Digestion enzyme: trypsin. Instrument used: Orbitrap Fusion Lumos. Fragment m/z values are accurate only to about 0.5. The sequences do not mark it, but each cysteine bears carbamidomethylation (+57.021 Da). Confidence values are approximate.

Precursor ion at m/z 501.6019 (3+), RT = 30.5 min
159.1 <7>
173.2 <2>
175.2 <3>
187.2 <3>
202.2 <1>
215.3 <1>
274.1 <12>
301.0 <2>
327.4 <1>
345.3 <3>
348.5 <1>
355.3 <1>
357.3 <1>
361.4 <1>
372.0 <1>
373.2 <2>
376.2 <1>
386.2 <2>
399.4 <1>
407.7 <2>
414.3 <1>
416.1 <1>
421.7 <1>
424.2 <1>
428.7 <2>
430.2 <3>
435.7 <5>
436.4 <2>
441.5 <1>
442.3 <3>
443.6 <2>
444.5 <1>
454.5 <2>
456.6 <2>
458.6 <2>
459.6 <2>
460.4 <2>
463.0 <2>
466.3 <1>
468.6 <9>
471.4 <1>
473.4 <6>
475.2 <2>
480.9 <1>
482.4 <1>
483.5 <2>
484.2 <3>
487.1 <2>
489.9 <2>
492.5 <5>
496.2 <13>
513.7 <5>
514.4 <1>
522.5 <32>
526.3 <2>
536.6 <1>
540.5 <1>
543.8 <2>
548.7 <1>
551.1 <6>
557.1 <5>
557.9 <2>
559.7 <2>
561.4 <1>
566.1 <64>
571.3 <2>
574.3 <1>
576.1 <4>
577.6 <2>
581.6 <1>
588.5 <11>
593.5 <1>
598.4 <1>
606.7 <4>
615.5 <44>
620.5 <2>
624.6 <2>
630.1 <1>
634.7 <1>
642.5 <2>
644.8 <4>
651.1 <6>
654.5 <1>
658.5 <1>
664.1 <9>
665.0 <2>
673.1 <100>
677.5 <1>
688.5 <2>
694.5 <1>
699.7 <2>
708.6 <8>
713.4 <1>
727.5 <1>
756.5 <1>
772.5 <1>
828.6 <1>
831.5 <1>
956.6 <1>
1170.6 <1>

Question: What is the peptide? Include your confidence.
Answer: SADVSPTTEGVKRR
Estimated confidence: 0.99

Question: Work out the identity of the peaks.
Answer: y1 175.2, y9^2+ 522.5, y10^2+ 566.1, y12^2+ 673.1, y13^2+ 708.6, b2 159.1, b3 274.1, b4 373.2, b5 460.4, b10^2+ 473.4, y12-H2O^2+ 664.1, b9-H2O^2+ 435.7, y5 or y11^2+ 615.5

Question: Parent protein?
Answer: Tripartite motif-containing protein 2 (TRIM2, A0A6J0SKV2), residues 424 to 437.

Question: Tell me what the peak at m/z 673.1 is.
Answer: The peak at m/z 673.1 belongs to y12^2+, i.e. the last 12 residues (DVSPTTEGVKRR), charge 2+.